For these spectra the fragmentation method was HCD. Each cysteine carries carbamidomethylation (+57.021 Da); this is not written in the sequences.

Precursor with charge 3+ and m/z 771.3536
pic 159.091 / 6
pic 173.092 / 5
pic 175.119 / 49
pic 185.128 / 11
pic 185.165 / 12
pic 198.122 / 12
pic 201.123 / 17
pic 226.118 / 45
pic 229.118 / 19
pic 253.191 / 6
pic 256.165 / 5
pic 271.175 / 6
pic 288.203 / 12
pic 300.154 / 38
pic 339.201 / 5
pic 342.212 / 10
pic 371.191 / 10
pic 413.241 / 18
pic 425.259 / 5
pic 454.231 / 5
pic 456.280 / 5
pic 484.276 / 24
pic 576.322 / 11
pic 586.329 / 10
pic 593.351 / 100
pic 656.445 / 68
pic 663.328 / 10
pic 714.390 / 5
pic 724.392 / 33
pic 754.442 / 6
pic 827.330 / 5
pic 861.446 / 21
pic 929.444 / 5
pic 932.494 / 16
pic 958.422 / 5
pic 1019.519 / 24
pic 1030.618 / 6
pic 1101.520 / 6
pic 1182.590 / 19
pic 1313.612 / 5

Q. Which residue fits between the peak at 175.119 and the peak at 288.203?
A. The peaks are 113.084 apart, matching leucine or isoleucine (L/I) with residue mass 113.084.

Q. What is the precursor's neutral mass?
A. The value is 2311.039 Da, the product of (m/z − 1.00728) and 3.

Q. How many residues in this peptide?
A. Peptide length = 20 residues.

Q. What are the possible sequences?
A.
#1 TAPQLDDEEMYSAHMPAHLR (99%)

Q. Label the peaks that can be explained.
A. {"173.092": "b2+", "175.119": "y1+", "198.122": "int PQ-CO", "201.123": "int LD-CO", "226.118": "int PQ", "229.118": "int LD", "271.175": "y2-NH3+", "288.203": "y2+", "339.201": "int PQL", "425.259": "y3+", "454.231": "int PQLD", "576.322": "y5-NH3+", "593.351": "y5+", "724.392": "y6+", "861.446": "y7+", "932.494": "y8+", "1019.519": "y9+", "1182.590": "y10+", "1313.612": "y11+"}